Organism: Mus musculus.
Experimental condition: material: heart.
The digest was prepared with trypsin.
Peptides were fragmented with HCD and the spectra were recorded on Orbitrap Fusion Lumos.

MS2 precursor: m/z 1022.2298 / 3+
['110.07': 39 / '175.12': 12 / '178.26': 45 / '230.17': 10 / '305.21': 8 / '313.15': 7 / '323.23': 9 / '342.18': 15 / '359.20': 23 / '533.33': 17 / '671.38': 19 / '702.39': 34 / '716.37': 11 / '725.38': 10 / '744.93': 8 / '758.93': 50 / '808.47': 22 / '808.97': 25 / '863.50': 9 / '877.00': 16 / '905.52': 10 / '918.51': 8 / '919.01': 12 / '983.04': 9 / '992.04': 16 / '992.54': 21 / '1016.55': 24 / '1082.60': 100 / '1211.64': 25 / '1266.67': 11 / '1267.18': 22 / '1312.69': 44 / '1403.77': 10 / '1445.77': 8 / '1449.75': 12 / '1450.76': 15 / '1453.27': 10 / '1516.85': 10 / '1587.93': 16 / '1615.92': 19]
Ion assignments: imm. H at 110.07, y1 at 175.12, cleaved tag at 305.21, int. PTN at 313.15, y3-NH3 at 342.18, y3 at 359.20, b2 at 533.33, y6 at 671.38, b9++ at 702.39, y13-H2O++ at 716.37, y13++ at 725.38, b10++ at 758.93, b11++ at 808.47, b11++ iso1 at 808.97, b12++ at 877.00, b13-H2O++ at 918.51, b13-H2O++ iso1 at 919.01, b14-H2O++ at 983.04, b14++ at 992.04, b14++ iso1 at 992.54, precursor-NH3+++ at 1016.55, y10 at 1082.60, y11 at 1211.64, y22++ at 1266.67, y22++ iso1 at 1267.18, y12 at 1312.69, b9 at 1403.77, b23++ at 1445.77, y13 at 1449.75, y13 iso1 at 1450.76, b10 at 1516.85, a11 at 1587.93, b11 at 1615.92
Potential peptides:
1. (+304.21)-LDLERETIELVHTEPTNVAQLPSR (fairly high, 90%)
Modified residues: a TMTpro tag on the N-terminus | Monoisotopic mass: 3063.6525 Da | Precursor error: +4.9 ppm | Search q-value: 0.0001 | From protein: Twinfilin-2 (Twf2, Q9Z0P5) | Stretches of unproven order: L1-D2, L3-E9, P15-V18, A19-L21, P22-S23